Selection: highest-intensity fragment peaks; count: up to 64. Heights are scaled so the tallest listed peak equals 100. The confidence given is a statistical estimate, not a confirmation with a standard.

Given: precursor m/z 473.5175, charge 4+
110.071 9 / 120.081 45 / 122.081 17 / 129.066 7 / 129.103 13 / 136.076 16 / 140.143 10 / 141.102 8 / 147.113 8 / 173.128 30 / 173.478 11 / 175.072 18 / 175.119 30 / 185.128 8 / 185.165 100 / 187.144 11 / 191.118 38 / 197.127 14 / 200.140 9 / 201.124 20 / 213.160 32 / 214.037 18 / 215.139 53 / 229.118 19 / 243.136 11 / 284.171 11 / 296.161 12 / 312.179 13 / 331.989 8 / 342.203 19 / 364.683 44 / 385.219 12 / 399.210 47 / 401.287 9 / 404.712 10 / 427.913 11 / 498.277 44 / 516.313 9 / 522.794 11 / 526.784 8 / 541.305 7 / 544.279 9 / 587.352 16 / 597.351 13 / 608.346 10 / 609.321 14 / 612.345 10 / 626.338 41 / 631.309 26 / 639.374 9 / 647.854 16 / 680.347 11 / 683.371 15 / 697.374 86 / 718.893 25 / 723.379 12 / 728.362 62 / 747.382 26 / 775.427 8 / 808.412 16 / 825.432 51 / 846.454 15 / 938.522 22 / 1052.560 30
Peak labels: 110.071 = Imm-H | 175.119 = y1 | 185.128 = int IA | 185.165 = a2 | 201.124 = int VE-28 | 213.160 = b2 | 215.139 = int EI-28 | 229.118 = int VE | 243.136 = int EI | 312.179 = y2 | 342.203 = b3 | 385.219 = int AAK[+114.0429] | 399.210 = y3 | 404.712 = y7-17^2 | 498.277 = y4 | 526.784 = y9^2 | 541.305 = int AK[+114.0429]NL | 626.338 = y5 | 647.854 = y10^2 | 680.347 = y6-17 | 683.371 = y11^2 | 697.374 = y6 | 718.893 = y12^2 | 775.427 = y13^2 | 808.412 = y7-17 | 825.432 = y7 | 938.522 = y8 | 1052.560 = y9
Sequences that fit:
#1 LVEIAAK[+114.0429]NLQAQVSHR 99%
Molecular formula: C81H139N27O25 | Precursor error: -1.4 ppm | Share of listed intensity explained: 56% | Bonds covered: 14 of 15 | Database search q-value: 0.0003 | Order not shown by the fragments: L1-V2

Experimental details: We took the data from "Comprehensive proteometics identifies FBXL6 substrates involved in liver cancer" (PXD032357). The biological material was derived from Mus musculus. The sample: material: liver tissue; health: hepatocellular carcinoma. Protein cleavage by trypsin. For these measurements the instrument was Orbitrap Fusion and fragmentation was done by HCD.